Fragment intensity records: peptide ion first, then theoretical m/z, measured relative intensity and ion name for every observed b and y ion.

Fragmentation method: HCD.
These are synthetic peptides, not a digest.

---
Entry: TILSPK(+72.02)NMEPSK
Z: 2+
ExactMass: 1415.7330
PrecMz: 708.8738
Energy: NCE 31
data:
  147.113: 7363  # y1
  215.139: 9999  # b2
  234.145: 1720  # y2
  328.223: 1703  # b3
  331.198: 2644  # y3
  353.165: 218  # y6(2+)
  501.750: 6640  # y8(2+)
  512.308: 178  # b5
  545.266: 1771  # y9(2+)
  592.305: 488  # b10(2+)
  658.350: 2380  # y11(2+)
  705.324: 1363  # y6
  905.440: 1927  # y7
  1002.492: 8920  # y8
  1086.550: 63  # b9
  1089.525: 4126  # y9
  1183.603: 82  # b10
  1202.609: 1127  # y10
  1315.693: 738  # y11

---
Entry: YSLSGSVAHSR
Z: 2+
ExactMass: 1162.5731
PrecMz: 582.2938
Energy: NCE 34
data:
  175.119: 2932  # y1
  251.103: 2234  # b2
  399.210: 925  # y3
  400.704: 1272  # y8(2+)
  457.246: 1356  # y9(2+)
  470.247: 1123  # y4
  500.762: 1057  # y10(2+)
  569.315: 871  # y5
  656.347: 1136  # y6
  713.369: 4653  # y7
  800.401: 9999  # y8
  913.485: 2534  # y9
  1000.517: 2171  # y10

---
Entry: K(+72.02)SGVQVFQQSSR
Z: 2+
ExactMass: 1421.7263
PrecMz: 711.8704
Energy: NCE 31
data:
  175.119: 7558  # y1
  262.151: 1448  # y2
  288.155: 4892  # b2
  336.190: 161  # b6(2+)
  345.177: 6874  # b3
  349.183: 3896  # y3
  444.245: 2228  # b4
  477.242: 2342  # y4
  490.251: 606  # y8(2+)
  568.296: 454  # y10(2+)
  572.304: 3034  # b5
  605.300: 8153  # y5
  671.372: 1156  # b6
  752.369: 9999  # y6
  818.441: 329  # b7
  851.437: 4809  # y7
  979.496: 9062  # y8
  1078.564: 2470  # y9
  1135.585: 7197  # y10
  1222.617: 4306  # y11

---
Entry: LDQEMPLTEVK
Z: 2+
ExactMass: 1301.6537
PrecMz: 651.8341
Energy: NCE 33
data:
  147.113: 1651  # y1
  229.118: 1485  # b2
  246.181: 1373  # y2
  343.708: 1268  # y6(2+)
  357.177: 1359  # b3
  375.224: 545  # y3
  476.271: 1929  # y4
  486.219: 897  # b4
  589.356: 629  # y5
  686.408: 9999  # y6
  817.449: 4018  # y7
  946.491: 2798  # y8
  1074.550: 790  # y9
  1189.577: 1335  # y10

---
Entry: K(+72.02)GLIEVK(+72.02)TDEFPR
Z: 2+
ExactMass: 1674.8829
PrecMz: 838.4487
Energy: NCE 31
data:
  175.119: 2688  # y1
  258.145: 4401  # b2
  272.172: 2081  # y2
  371.229: 9999  # b3
  419.240: 952  # y3
  484.313: 729  # b4
  548.283: 1483  # y4
  596.796: 508  # y9(2+)
  613.356: 623  # b5
  653.338: 151  # y10(2+)
  663.310: 654  # y5
  712.424: 428  # b6
  738.391: 178  # y12(2+)
  764.357: 2461  # y6
  912.540: 193  # b7
  964.473: 3357  # y7
  1013.588: 128  # b8
  1063.542: 2348  # y8
  1192.584: 4726  # y9
  1305.668: 2115  # y10
  1404.726: 40  # b11
  1418.753: 551  # y11
  1475.774: 1086  # y12
  1501.778: 67  # b12

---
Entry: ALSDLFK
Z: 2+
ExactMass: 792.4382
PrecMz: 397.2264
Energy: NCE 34
data:
  147.113: 4785  # y1
  185.128: 244  # b2
  272.160: 3584  # b3
  294.181: 9999  # y2
  361.708: 90  # y6(2+)
  500.271: 142  # b5
  522.292: 3210  # y4
  722.408: 1483  # y6

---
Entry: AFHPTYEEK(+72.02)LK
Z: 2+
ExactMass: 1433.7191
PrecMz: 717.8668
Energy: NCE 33
data:
  147.113: 1961  # y1
  219.113: 216  # b2
  260.197: 624  # y2
  356.172: 6445  # b3
  460.313: 1034  # y3
  540.285: 863  # y8(2+)
  554.272: 196  # b5
  589.356: 859  # y4
  608.814: 1443  # y9(2+)
  718.398: 1896  # y5
  846.378: 224  # b7
  881.461: 868  # y6
  975.421: 491  # b8
  982.509: 1276  # y7
  1079.562: 9999  # y8
  1175.537: 589  # b9
  1216.621: 295  # y9